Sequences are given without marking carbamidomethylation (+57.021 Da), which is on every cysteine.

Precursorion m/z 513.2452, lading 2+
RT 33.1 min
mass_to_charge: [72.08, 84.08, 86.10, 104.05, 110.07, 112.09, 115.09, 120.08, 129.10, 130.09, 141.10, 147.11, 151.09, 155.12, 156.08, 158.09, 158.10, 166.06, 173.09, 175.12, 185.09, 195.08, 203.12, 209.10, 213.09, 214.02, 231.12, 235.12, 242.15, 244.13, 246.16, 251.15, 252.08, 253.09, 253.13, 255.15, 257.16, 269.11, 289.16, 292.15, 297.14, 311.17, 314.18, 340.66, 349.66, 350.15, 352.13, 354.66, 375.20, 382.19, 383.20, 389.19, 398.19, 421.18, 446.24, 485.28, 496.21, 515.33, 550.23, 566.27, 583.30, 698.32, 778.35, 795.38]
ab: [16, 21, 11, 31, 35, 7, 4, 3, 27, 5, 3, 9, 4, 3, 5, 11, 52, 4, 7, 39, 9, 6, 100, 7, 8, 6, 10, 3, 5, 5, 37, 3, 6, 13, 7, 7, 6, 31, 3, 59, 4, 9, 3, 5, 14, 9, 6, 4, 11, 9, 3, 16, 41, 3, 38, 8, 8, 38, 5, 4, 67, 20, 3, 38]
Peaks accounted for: 175.12 is y1 +R | 246.16 is y2 +A | 375.20 is y3 +E | 446.24 is y4 +A | 583.30 is y5 +H | 292.15 is y5 2+ | 698.32 is y6 +D | 349.66 is y6 2+ | 795.38 is y7 +P | 398.19 is y7 2+ | 231.12 is b2 +MV | 158.09 is y1-NH3 | 566.27 is y5-NH3 | 340.66 is y6-H2O 2+ | 778.35 is y7-NH3 | 389.19 is y7-H2O 2+ | 203.12 is a2 | 185.09 is internal-PD-CO | 209.10 is internal-HA | 213.09 is internal-PD | 253.09 is internal-DH | 350.15 is internal-PDH | 421.18 is internal-PDHA | 550.23 is internal-PDHAE | 72.08 is imm V | 104.05 is imm M | 110.07 is imm H | 112.09 is imm R-NH3
Peptide matches:
  MVPDHAEAR (99%)
Modified residues: none | Theoretical neutral mass: 1024.4760 Da | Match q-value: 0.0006 | Specificity: one end was not made by the enzyme | Residues whose order the peaks leave open: M1-V2

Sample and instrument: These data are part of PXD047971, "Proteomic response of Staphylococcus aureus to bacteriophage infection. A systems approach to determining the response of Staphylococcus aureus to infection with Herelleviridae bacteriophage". The origin of the sample is Staphylococcus aureus. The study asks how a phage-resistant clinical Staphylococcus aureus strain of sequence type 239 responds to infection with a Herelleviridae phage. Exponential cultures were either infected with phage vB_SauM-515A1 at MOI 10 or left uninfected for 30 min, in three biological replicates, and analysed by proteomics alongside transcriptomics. Sample details: strain: SA191REV (sequence type 239); material: cells; medium: LB. Enzymatic digestion was performed using trypsin. Acquisition instrument: Q Exactive HF.